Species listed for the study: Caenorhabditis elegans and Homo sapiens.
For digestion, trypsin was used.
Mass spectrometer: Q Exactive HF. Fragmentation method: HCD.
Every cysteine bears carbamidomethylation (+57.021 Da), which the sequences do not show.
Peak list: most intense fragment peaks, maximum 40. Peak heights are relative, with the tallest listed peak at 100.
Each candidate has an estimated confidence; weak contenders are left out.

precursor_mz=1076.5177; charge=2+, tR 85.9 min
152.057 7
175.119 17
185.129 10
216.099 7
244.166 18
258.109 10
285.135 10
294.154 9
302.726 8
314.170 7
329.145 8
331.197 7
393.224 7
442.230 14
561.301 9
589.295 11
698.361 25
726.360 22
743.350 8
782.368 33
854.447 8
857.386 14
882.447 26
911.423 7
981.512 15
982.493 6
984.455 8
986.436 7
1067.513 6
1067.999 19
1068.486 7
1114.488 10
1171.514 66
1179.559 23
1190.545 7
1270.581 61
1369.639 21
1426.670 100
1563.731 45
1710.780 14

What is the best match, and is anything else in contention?
LAEQFHGVVGGAENGQYGYR
Reliability: 99%
Runners-up: nothing close

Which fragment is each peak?
- 1426.670: y14
- 1171.514: y11
- 1270.581: y12
- 1563.731: y15
- 782.368: y15(2+)
- 882.447: b8
- 698.361: a6
- 726.360: b6
- 1369.639: y13
- 1067.999: precursor-NH3(2+)
- 175.119: y1
- 981.512: b9
- 442.230: b4
- 857.386: y7
- 1710.780: y16
- 589.295: b5
- 285.135: internal FH
- 258.109: internal EQ
- 185.129: b2
- 1114.488: y10
- 561.301: a5
- 294.154: internal HGV
- 743.350: y6
- 854.447: a8
- 329.145: internal AEQ
- 984.455: y18(2+)
- 393.224: internal HGVV
- 314.170: b3
- 911.423: y17-NH3(2+)
- 986.436: y8
- 1067.513: precursor-H2O(2+)

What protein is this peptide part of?
Alkyldihydroxyacetonephosphate synthase (ads-1, O45218, Caenorhabditis elegans), residues 416 to 435.

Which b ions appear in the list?
b2, b3, b4, b5, b6, b8 and b9.

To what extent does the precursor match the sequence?
+3.5 ppm, based on a calculated m/z of 1076.5140.

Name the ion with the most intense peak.
The peak at m/z 1426.670 comes from y14, that is, the last 14 residues (GVVGGAENGQYGYR), charge 1+.